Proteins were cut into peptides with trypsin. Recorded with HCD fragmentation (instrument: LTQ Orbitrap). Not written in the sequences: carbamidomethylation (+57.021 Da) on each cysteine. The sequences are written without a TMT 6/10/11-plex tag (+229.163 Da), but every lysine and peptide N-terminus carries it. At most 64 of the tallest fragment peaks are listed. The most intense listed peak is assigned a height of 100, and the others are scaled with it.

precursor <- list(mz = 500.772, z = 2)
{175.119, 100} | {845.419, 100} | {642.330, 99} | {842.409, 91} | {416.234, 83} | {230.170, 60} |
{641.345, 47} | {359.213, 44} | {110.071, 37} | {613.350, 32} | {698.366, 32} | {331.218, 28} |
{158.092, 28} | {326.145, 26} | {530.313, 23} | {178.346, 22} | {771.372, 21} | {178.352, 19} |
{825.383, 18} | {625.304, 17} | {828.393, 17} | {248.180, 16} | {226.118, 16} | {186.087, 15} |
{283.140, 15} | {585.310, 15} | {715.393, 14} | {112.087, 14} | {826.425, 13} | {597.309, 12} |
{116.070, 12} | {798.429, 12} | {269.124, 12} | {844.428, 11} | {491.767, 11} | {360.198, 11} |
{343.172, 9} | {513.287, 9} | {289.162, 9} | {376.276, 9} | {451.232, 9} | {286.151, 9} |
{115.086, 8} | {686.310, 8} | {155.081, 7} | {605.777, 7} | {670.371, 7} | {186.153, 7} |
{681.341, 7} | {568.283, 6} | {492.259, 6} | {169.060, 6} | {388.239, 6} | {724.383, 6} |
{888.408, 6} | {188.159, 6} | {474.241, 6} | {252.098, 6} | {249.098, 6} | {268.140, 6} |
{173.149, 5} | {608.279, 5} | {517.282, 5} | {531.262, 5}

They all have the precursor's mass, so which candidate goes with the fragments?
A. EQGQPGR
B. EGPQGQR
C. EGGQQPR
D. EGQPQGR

The answer is B. Matched fragment ions of the b and y series: 4 for A, 10 for B, 6 for C and 8 for D.

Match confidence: 0.98
Peak labels: {"175.119": "y1", "360.198": "y3", "585.310": "y5", "642.330": "y6", "359.213": "b1", "416.234": "b2", "513.287": "b3", "641.345": "b4", "698.366": "b5", "826.425": "b6", "158.092": "y1-NH3", "286.151": "y2-NH3", "343.172": "y3-NH3", "568.283": "y5-NH3", "625.304": "y6-NH3", "681.341": "b5-NH3", "331.218": "a1", "388.239": "a2", "613.350": "a4", "670.371": "a5", "798.429": "a6", "491.767": "parent-H2O++", "492.259": "parent-NH3++", "155.081": "GP internal", "186.087": "QG internal", "226.118": "PQ internal", "283.140": "GPQ internal", "112.087": "Imm-R-NH3", "230.170": "whole tag"}